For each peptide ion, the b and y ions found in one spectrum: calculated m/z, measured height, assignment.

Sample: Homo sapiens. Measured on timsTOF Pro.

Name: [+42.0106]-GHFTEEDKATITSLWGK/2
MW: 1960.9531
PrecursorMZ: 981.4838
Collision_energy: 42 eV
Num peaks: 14
384.167 742 b3
390.214 451 y3
485.214 902 b4
590.330 946 y5
614.257 327 b5
691.377 973 y6
743.299 601 b6
858.326 424 b7
905.509 769 y8
976.546 230 y9
986.421 416 b8
1104.641 416 y10
1271.590 460 b11
1459.670 999 b13

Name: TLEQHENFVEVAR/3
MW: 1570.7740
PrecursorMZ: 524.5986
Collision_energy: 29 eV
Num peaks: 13
246.156 719 y2
345.224 510 y3
474.267 755 y4
550.778 999 y9 2+
573.336 671 y5
679.328 740 y11 2+
720.404 245 y6
735.870 734 y12 2+
738.342 370 b6
834.447 950 y7
963.489 321 y8
999.453 265 b8
1100.548 503 y9

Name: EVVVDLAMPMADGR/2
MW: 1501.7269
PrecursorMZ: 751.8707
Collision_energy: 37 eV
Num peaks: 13
328.187 462 b3
542.282 447 b5
549.245 424 y5
646.298 999 y6
655.366 297 b6
726.403 86 b7
777.338 582 y7
848.375 372 y8
857.444 353 b8
961.459 421 y9
1076.486 312 y10
1175.555 297 y11
1274.623 248 y12